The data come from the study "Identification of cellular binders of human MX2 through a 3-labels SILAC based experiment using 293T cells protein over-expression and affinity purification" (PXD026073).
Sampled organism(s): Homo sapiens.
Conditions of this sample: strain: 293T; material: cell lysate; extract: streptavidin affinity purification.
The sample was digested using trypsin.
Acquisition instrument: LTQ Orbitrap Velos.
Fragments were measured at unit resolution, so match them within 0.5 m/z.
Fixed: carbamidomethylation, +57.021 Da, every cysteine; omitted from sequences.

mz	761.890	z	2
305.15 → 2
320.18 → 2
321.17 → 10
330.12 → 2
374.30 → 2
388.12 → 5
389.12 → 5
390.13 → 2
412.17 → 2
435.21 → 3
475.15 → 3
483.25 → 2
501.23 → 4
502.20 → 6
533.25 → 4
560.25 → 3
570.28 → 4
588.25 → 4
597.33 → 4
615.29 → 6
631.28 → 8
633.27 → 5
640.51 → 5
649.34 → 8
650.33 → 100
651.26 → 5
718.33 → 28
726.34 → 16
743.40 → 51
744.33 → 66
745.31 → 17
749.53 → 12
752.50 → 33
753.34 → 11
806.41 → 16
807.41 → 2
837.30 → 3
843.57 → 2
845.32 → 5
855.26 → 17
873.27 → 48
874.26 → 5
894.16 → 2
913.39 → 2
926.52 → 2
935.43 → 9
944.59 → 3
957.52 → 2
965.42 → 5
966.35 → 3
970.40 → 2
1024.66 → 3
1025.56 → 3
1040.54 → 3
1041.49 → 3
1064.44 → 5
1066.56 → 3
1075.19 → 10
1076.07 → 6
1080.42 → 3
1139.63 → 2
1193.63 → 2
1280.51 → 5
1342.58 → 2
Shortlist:
  LESEEEGVPSTAIR[Label:13C(6)] - near certain
Chemical formula: C57[13C]6H105N17O26
Share of listed intensity explained: 47%
Backbone bonds with an ion: 9 of 13
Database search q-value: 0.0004
Precursor neutral mass: 1521.765 Da
Residues whose order the peaks leave open: L1-E2, S10-I13
Peak annotations:
305.15 → 2 <?>
320.18 → 2 <?>
321.17 → 10 <?>
330.12 → 2 <b3+>
374.30 → 2 <?>
388.12 → 5 <?>
389.12 → 5 <?>
390.13 → 2 <?>
412.17 → 2 <?>
435.21 → 3 <?>
475.15 → 3 <?>
483.25 → 2 <?>
501.23 → 4 <?>
502.20 → 6 <?>
533.25 → 4 <?>
560.25 → 3 <a5+>
570.28 → 4 <b5-H2O+>
588.25 → 4 <b5+>
597.33 → 4 <y11++>
615.29 → 6 <?>
631.28 → 8 <?>
633.27 → 5 <y6-NH3+>
640.51 → 5 <?>
649.34 → 8 <?>
650.33 → 100 <y6+>
651.26 → 5 <y6+ 13C>
718.33 → 28 <?>
726.34 → 16 <?>
743.40 → 51 <?>
744.33 → 66 <?>
745.31 → 17 <?>
749.53 → 12 <y7+>
752.50 → 33 <precursor-H2O++>
753.34 → 11 <?>
806.41 → 16 <y8+>
807.41 → 2 <y8+ 13C>
837.30 → 3 <?>
843.57 → 2 <?>
845.32 → 5 <a8+>
855.26 → 17 <b8-H2O+>
873.27 → 48 <b8+>
874.26 → 5 <b8+ 13C>
894.16 → 2 <?>
913.39 → 2 <?>
926.52 → 2 <?>
935.43 → 9 <y9+>
944.59 → 3 <?>
957.52 → 2 <?>
965.42 → 5 <?>
966.35 → 3 <?>
970.40 → 2 <b9+>
1024.66 → 3 <?>
1025.56 → 3 <?>
1040.54 → 3 <?>
1041.49 → 3 <?>
1064.44 → 5 <y10+>
1066.56 → 3 <?>
1075.19 → 10 <?>
1076.07 → 6 <?>
1080.42 → 3 <?>
1139.63 → 2 <?>
1193.63 → 2 <?>
1280.51 → 5 <y12+>
1342.58 → 2 <b13+>